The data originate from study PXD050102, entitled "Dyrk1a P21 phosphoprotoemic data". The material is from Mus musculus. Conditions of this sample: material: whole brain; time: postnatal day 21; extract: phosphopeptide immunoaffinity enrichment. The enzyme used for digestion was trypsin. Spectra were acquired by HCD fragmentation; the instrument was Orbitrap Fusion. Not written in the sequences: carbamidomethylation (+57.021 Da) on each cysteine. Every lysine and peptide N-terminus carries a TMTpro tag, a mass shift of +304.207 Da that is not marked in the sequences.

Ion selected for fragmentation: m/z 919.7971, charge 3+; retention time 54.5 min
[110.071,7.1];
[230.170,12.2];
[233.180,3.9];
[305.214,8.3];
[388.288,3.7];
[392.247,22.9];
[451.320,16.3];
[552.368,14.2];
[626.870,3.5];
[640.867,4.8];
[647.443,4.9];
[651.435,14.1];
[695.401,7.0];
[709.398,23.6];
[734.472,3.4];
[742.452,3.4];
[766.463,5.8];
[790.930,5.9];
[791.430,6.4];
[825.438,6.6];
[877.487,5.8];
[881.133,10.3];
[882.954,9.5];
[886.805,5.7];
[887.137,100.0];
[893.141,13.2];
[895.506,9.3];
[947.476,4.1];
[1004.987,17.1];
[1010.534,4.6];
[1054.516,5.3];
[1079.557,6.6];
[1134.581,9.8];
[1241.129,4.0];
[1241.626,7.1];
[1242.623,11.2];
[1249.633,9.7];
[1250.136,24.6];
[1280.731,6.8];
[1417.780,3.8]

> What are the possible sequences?
SPPRPSPGSLHYS(ph)DEDVTK - very high, 99%

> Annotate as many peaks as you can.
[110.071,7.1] imm H;
[230.170,12.2] n/a;
[233.180,3.9] n/a;
[305.214,8.3] cleaved tag;
[388.288,3.7] n/a;
[392.247,22.9] b(1);
[451.320,16.3] y(1);
[552.368,14.2] y(2);
[626.870,3.5] n/a;
[640.867,4.8] b(10)^2;
[647.443,4.9] n/a;
[651.435,14.1] y(3);
[695.401,7.0] n/a;
[709.398,23.6] b(11)^2;
[734.472,3.4] n/a;
[742.452,3.4] b(4);
[766.463,5.8] y(4);
[790.930,5.9] b(12)^2;
[791.430,6.4] b(12)^2 13C;
[825.438,6.6] b(13)-98^2;
[877.487,5.8] y(5)-18;
[881.133,10.3] n/a;
[882.954,9.5] b(14)-98^2;
[886.805,5.7] n/a;
[887.137,100.0] precursor-98^3;
[893.141,13.2] n/a;
[895.506,9.3] y(5);
[947.476,4.1] b(15)-98^2;
[1004.987,17.1] b(16)-98^2;
[1010.534,4.6] y(6);
[1054.516,5.3] b(17)-98^2;
[1079.557,6.6] y(7)-98;
[1134.581,9.8] y(18)-98^2;
[1241.129,4.0] n/a;
[1241.626,7.1] n/a;
[1242.623,11.2] y(8)-98;
[1249.633,9.7] n/a;
[1250.136,24.6] n/a;
[1280.731,6.8] b(10);
[1417.780,3.8] b(11)

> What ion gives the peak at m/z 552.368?
Identity of m/z 552.368: y(2) - the last 2 residues (TK), charge 1+.

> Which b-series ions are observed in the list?
b1, b4, b10, b11 and b12.

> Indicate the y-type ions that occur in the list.
y1, y2, y3, y4, y5 and y6.

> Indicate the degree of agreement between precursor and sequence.
The mass error is +1.0 ppm, as the calculated m/z is 919.7962.